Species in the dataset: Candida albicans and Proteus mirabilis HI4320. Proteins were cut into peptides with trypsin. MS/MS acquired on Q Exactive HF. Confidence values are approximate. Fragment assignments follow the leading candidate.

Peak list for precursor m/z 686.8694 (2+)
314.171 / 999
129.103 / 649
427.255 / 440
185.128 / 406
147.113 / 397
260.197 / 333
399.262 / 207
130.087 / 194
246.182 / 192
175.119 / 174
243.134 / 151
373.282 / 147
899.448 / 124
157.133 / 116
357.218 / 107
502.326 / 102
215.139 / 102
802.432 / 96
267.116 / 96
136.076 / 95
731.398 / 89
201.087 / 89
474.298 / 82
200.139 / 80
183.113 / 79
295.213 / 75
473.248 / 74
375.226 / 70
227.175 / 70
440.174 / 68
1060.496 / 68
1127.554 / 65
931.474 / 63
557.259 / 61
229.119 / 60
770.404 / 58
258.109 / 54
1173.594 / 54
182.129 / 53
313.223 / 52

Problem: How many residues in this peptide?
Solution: A total of 13 residues.

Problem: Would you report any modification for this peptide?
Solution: No modifications to list.

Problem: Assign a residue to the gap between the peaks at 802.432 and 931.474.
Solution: The peaks are 129.042 apart, matching glutamate (E) with residue mass 129.043.

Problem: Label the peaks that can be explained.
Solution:
m/z 147.113: y1+
m/z 246.182: y2+
m/z 375.226: y3+
m/z 474.298: y4+
m/z 731.398: y7+
m/z 802.432: y8+
m/z 931.474: y9+
m/z 1173.594: y11+
m/z 200.139: b2+
m/z 313.223: b3+
m/z 770.404: b8+
m/z 899.448: b9+
m/z 1127.554: b11+
m/z 129.103: y1-H2O+
m/z 130.087: y1-NH3+
m/z 357.218: y3-H2O+
m/z 182.129: b2-H2O+
m/z 183.113: b2-NH3+
m/z 295.213: b3-H2O+
m/z 258.109: int. EAG
m/z 314.171: int. ALE

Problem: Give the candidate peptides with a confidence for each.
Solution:
  KALEEAGAEVEVK (secure)

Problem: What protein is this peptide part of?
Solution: Large ribosomal subunit protein bL12 (rplL, B4EYV0, Proteus mirabilis), residues 109 to 121.

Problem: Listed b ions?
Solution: b2, b3, b8, b9 and b11.

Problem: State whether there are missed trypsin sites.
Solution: Number missed: 1, directly after K1.

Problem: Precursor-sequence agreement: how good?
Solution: Theoretical m/z 686.8696; mass error -0.2 ppm.